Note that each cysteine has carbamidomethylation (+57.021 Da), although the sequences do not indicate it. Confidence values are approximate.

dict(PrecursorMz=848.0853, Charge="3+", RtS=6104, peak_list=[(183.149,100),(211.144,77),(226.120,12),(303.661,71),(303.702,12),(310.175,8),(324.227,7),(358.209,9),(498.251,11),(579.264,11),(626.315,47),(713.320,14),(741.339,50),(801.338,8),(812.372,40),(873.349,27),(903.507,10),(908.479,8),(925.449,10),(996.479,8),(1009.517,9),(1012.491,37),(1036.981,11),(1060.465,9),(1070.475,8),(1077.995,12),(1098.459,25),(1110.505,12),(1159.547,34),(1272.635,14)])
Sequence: IPIFGICM(ox)GHQLFSLAN(deam)GASTYK
Match probability: 0.99
Mods: oxidation on M8 and deamidation on N17
Molecular formula: C115H176N28O33S2
Monoisotopic mass: 2541.2396 Da
Precursor error: -2.2 ppm
From protein: Carbamoyl phosphate synthase small chain (carA, Q8DUP4)
Position in protein: 241-263
Neutral mass: 2541.234 Da
Assignments: 183.149 is a2, 211.144 is b2, 310.175 is y2, 324.227 is b3, 358.209 is internal PIF, 498.251 is y4, 626.315 is y6, 741.339 is y7, 812.372 is y8, 925.449 is y9, 1012.491 is y10, 1159.547 is y11, 1272.635 is y12

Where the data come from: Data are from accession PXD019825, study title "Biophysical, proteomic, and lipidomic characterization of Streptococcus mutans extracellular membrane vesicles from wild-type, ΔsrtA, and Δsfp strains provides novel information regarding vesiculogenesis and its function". This one is from Streptococcus mutans serotype C. Sample details: material: cytoplasmic membrane; medium: Terleckyj defined medium; genotype: wild type. The peptides result from digestion with trypsin. Measured on Q Exactive HF.